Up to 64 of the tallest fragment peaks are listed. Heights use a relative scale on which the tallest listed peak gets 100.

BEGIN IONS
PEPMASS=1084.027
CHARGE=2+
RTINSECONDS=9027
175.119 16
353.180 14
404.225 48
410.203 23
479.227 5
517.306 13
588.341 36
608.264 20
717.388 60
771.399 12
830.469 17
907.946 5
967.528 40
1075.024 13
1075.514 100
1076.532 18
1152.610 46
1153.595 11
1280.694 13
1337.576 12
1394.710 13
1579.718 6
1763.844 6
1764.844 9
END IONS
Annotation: 175.119 y(1), 353.180 b(3), 404.225 y(3), 410.203 b(4), 479.227 b(5)-H2O, 517.306 y(4), 588.341 y(5), 608.264 b(6)-H2O, 717.388 y(6), 771.399 y(13)(2+), 830.469 y(7), 907.946 y(16)(2+), 967.528 y(8), 1075.024 parent-H2O(2+), 1075.514 parent-NH3(2+), 1152.610 y(10), 1280.694 y(11), 1337.576 b(12), 1394.710 y(12), 1579.718 b(14), 1763.844 b(16), 1764.844 b(16) isotope
Peptide: [Gln->pyro-Glu]-QLQGSEFNQGQHIEALTQR
Conf.: 50%
Other possibilities: [Gln->pyro-Glu]-QLQGSEFNQGQHLEALTQR (50%)
Mass alone cannot separate the I and L versions.
Measured neutral mass: 2166.039 Da

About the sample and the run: The sample was taken from Pseudomonas putida KT2440. Protein digestion was performed with trypsin. The spectra were recorded on LTQ Orbitrap XL.